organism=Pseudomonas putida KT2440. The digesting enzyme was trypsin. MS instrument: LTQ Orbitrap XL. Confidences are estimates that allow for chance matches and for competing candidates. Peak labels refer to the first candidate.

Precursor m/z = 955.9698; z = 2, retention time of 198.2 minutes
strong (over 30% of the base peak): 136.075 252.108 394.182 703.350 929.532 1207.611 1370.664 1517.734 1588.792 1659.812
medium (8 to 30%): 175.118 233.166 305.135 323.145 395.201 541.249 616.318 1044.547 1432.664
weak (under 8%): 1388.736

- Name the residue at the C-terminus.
  Residue: arginine (R).

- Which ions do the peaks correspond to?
  175.118 = y1; 616.318 = y5; 703.350 = y6; 929.532 = y8; 1044.547 = y9; 1207.611 = y10; 1370.664 = y11; 1517.734 = y12; 1588.792 = y13; 1659.812 = y14; 252.108 = b2; 323.145 = b3; 394.182 = b4; 541.249 = b5; 305.135 = b3-H2O; 136.075 = Y immonium

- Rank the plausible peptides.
  HNAAFYYDLLSPLC[Carbamidomethyl]AR
Posterior probability: 0.90

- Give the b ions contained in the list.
  b2, b3, b4 and b5.

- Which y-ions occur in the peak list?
  y1, y5, y6, y8, y9, y10, y11, y12, y13 and y14.

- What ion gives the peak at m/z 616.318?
  The signal at m/z 616.318 is annotated y5: the last 5 residues (PLCAR), charge 1+.

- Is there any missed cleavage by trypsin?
  No, none.